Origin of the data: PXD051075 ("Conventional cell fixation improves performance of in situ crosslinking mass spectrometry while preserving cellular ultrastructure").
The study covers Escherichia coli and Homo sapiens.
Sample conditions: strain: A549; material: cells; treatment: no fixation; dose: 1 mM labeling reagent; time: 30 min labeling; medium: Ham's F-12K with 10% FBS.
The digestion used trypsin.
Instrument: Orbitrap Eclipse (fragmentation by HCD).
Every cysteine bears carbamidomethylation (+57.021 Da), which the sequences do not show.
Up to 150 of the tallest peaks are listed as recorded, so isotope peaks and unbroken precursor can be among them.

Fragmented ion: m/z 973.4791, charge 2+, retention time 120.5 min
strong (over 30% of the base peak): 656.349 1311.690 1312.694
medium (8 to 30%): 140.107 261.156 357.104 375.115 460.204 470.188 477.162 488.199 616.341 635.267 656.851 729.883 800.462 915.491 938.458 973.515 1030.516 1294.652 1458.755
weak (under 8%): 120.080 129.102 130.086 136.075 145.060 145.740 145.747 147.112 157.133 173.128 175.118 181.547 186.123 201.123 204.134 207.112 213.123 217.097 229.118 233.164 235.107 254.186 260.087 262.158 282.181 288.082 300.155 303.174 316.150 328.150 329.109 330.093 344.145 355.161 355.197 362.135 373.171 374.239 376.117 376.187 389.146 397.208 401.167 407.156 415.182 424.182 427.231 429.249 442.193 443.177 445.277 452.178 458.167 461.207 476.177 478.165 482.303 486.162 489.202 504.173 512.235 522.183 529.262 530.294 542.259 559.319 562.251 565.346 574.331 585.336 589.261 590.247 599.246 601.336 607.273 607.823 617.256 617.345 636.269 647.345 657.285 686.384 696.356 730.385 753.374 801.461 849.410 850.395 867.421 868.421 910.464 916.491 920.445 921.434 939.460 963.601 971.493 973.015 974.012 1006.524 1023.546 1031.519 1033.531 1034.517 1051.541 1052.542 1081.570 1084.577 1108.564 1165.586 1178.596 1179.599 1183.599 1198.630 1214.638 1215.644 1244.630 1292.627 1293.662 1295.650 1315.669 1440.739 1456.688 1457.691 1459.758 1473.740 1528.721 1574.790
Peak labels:
y1 +K 147.11
y2 +G 204.13
y3 +G 261.16
y4 +I 374.24
y5 +A 445.28
y6 +N 559.32
y7 +G 616.34
y8 +K[Propionyl] 800.46
y9 +D 915.49
y10 +D 1030.52
y11 +K[Propionyl] 1214.64
y11^2+ 607.82
y12 +P 1311.69
y12^2+ 656.35
y13 +F 1458.76
y13^2+ 729.88
b2 +SG 145.06
b3 +D 260.09
b4 +D 375.12
b5 +L 488.20
b6 +F 635.27
y1-H2O 129.10
y1-NH3 130.09
y2-H2O 186.12
y12-NH3 1294.65
y12-H2O^2+ 647.35
y13-H2O 1440.74
b4-H2O 357.10
b5-H2O 470.19
b6-H2O 617.26
a5 460.20
a6 607.27
int DL-CO 201.12
int DL 229.12
int PK[Propionyl]-CO 254.19
int PK[Propionyl] 282.18
int GDD 288.08
int K[Propionyl]D 300.16
int DDL 344.15
int DLF 376.19
int PK[Propionyl]D 397.21
int GDDL 401.17
int K[Propionyl]DD 415.18
int K[Propionyl]GNA 427.23
int FPK[Propionyl] 429.25
int PK[Propionyl]DD 512.24
int PK[Propionyl]DDK[Propionyl] 696.36
int PK[Propionyl]DDK[Propionyl]G 753.37
immonium F 120.08
y3 13C 262.16
b4 13C 376.12
a5 13C 461.21
b5 13C 489.20
y7 13C 617.35
b6 13C 636.27
y12^2+ 13C 656.85
y13^2+ 13C 730.39
y8 13C 801.46
y9 13C 916.49
y10 13C 1031.52
y11 13C 1215.64
y12-NH3 13C 1295.65
y12 13C 1312.69
y13 13C 1459.76
Proposed sequence: SGDDLFPK[Propionyl]DDK[Propionyl]GNAIGGK
Reliability: probable
Elemental formula: C84H132N22O31; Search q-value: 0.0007; Protein: Aldo-keto reductase family 1 member B10 (AKR1B10, O60218); Location: 118-135; Organism: Homo sapiens